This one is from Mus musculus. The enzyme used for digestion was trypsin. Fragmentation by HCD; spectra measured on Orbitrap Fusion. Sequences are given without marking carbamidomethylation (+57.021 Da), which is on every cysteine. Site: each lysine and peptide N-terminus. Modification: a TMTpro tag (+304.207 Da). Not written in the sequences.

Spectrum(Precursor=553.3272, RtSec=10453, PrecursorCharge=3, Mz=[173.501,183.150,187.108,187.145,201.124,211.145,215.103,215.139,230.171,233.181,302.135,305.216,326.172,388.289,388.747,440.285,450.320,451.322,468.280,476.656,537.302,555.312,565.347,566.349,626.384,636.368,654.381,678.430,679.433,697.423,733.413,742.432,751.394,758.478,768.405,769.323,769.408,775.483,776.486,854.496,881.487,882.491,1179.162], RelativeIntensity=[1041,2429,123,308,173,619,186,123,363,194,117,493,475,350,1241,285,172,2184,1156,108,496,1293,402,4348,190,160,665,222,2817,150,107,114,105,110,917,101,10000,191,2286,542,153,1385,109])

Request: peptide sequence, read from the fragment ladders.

Since the precursor at m/z 553.3272 has charge 3+, its neutral mass is 1656.960 Da.

Start at 19.018 (water plus a proton) and follow the y series from the C-terminus:
y1 451.322: +432.304 = K(+304.21)
y2 566.349: +115.027 = D
y3 679.433: +113.084 = L/I
y4 776.486: +97.053 = P
Last y -> MH+ (whole peptide): 881.48 = residues not identified by this step

Series: b; read from: N-terminus; start: a proton (1.007):
b1 468.280: +467.273 = Y with the terminal +304.21
b2 555.312: +87.032 = S
b3 654.381: +99.069 = V
b4 769.408: +115.027 = D
b5 882.491: +113.083 = L/I

Matched peptide: YSVDIPLDK. Calculated mass: 1656.958 Da. The steps do not tell L from I, so the letters chosen there are not shown by the ladders.

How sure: 0.99
Annotated peaks:
mz,ion
183.150,int(IP-CO)
187.108,int(SV)
211.145,int(IP)
215.103,int(VD)
302.135,int(SVD)
305.216,tag ion
326.172,int(DIP)
388.747,y(4)^2
440.285,a(1)
451.322,y(1)
468.280,b(1)
537.302,b(2)-H2O
555.312,b(2)
566.349,y(2)
626.384,a(3)
636.368,b(3)-H2O
654.381,b(3)
679.433,y(3)
751.394,b(4)-H2O
758.478,y(4)-H2O
769.408,b(4)
776.486,y(4)
854.496,a(5)
882.491,b(5)